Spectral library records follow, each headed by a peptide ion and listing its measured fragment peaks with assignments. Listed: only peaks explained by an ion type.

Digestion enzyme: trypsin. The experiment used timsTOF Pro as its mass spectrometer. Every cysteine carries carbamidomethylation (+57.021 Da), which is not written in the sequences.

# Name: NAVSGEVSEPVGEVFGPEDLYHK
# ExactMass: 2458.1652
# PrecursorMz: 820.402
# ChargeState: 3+
#mz  RelativeIntensity  Annotation
285.157  7  b3
372.190  7  b4
373.173  4  int VSGE
383.192  3  int EPVG
447.237  2  y3
479.736  3  y8++
482.264  2  int PVGEV
553.268  8  y9++
558.253  10  b6
629.327  7  a7
639.307  2  b7-H2O
657.316  7  b7
675.341  4  y5
695.827  2  y12++
814.405  2  p-H2O+++
855.380  3  b9-H2O
858.422  3  y15++
873.396  5  b9
901.437  16  y7
901.919  4  y16++
951.472  7  y17++
951.971  11  y17++ 13C
958.465  17  y8
1069.506  6  b11
1079.513  5  y20-NH3++
1105.525  23  y9
1128.546  3  y21-H2O++
1204.603  7  y10
1255.563  2  b13
1390.657  3  y12
1586.786  3  y14
2030.978  7  y18
2087.987  33  y19
2175.021  100  y20
2274.089  24  y21
Conf.: 90%

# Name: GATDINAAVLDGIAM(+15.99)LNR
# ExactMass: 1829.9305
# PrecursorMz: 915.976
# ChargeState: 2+
#mz  RelativeIntensity  Annotation
327.130  6  b4-H2O
343.159  4  int DIN
440.216  8  b5-H2O
458.224  18  b5
549.285  5  y4
555.248  14  b6-NH3
572.263  19  b6
620.315  24  y5
643.303  28  b7
686.347  4  a8
687.360  9  y13++
696.335  15  b8-H2O
697.315  33  b8-NH3
714.339  38  b8
733.399  5  y6
790.420  47  y7
795.409  11  b9-H2O
796.390  8  b9-NH3
813.412  41  b9
905.451  48  y8
926.494  18  b10
1018.534  100  y9
1041.522  4  b11
1117.601  54  y10
1188.636  30  y11
1259.675  12  y12
1356.688  4  y13-NH3
1373.715  18  y13
Conf.: 99%

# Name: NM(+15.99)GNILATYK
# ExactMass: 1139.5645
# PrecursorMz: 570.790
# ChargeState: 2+
#mz  RelativeIntensity  Annotation
310.175  22  y2
398.238  14  int GNIL
411.223  76  y3
432.188  8  int M(+15.99)GNI
433.147  14  b4
464.252  17  y4-H2O
482.259  92  y4
529.206  8  b5-NH3
562.269  10  p-NH3++
595.344  100  y5
666.351  13  b7-CH4SO
708.429  51  y6
822.474  62  y7
862.463  10  y8-NH3
879.495  78  y8
Conf.: 99%

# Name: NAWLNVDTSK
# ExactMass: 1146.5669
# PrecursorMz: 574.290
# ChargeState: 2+
#mz  RelativeIntensity  Annotation
317.182  6  y3-H2O
335.193  10  y3
355.140  16  b3-NH3
372.163  18  b3
442.231  10  int LNVD
450.224  30  y4
549.285  33  y5
646.302  6  y6-NH3
663.326  40  y6
776.413  100  y7
944.466  16  y8-H2O
962.490  38  y8
Conf.: 99%

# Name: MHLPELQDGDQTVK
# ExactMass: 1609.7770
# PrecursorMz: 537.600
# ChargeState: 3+
#mz  RelativeIntensity  Annotation
251.151  6  int HL
269.103  5  b2
288.080  14  int DGD
304.648  8  b5++
382.191  44  b3
416.142  11  int QDGD
436.707  8  y8-H2O++
458.262  13  y4-NH3
511.235  5  b9++
590.311  8  y5
608.285  74  b5
647.335  35  y6
721.367  24  b6
744.348  9  y7-H2O
762.365  100  y7
873.389  48  y8-NH3
890.417  26  y8
Conf.: 99%